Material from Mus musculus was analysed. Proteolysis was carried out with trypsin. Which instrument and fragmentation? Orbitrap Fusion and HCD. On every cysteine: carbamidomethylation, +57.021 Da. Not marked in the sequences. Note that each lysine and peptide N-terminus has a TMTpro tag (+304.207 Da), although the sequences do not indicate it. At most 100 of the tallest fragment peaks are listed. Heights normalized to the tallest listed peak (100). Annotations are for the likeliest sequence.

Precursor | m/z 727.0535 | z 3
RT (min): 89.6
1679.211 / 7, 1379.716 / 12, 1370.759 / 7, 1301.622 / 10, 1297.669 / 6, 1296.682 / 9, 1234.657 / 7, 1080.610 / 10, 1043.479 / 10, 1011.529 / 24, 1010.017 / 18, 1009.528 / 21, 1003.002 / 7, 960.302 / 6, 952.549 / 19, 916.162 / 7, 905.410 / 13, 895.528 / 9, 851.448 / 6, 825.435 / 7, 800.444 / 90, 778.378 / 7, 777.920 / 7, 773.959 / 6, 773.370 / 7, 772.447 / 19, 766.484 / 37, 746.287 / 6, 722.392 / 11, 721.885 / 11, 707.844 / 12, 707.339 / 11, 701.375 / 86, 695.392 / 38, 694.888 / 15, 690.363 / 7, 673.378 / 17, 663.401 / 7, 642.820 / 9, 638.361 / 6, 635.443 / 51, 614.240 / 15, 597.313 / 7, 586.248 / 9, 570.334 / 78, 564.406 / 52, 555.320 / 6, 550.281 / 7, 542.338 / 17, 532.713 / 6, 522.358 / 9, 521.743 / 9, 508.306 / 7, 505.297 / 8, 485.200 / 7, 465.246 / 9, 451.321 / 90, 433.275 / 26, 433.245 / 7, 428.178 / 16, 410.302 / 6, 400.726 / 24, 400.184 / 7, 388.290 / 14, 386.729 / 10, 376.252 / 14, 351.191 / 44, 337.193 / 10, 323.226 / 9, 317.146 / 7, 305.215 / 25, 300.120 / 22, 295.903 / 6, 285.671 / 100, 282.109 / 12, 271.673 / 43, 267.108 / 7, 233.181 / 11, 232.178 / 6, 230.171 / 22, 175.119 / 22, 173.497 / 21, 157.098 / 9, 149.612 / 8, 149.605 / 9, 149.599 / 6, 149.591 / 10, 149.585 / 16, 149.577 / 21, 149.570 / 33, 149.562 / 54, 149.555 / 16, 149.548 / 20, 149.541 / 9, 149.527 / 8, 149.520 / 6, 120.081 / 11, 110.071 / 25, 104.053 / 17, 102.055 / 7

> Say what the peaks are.
451.321: y1 +K
564.406: y2 +L
635.443: y3 +A
766.484: y4 +M
895.528: y5 +E
952.549: y6 +G
1080.610: y7 +Q
1379.716: y10 +PSD
690.363: y10^2+
376.252: b1 +A
433.275: b2 +G
570.334: b3 +H
285.671: b3^2+
701.375: b4 +M
351.191: b4^2+
800.444: b5 +V
400.726: b5^2+
550.281: b8^2+ +PSD
642.820: b10^2+ +QG
707.339: b11^2+ +E
542.338: a3
673.378: a4
772.447: a5
282.109: int PSD-H2O
300.120: int PSD
428.178: int PSDQ
485.200: int PSDQG
614.240: int PSDQGE
102.055: E immonium
104.053: M immonium
110.071: H immonium
305.215: intact tag
707.844: b11^2+ 13C

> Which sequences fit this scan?
AGHMVPSDQGEMALK [0.99]

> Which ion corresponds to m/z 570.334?
The peak at m/z 570.334 is the ion b3, which here means the first 3 residues (AGH), charge 1+.

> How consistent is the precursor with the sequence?
With a calculated m/z of 727.0547, the error comes to -1.6 ppm.

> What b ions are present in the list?
b1, b2, b3, b4, b5, b8, b10 and b11.

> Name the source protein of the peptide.
Retinoid-inducible serine carboxypeptidase (Scpep1, Q920A5), residues 429 to 443.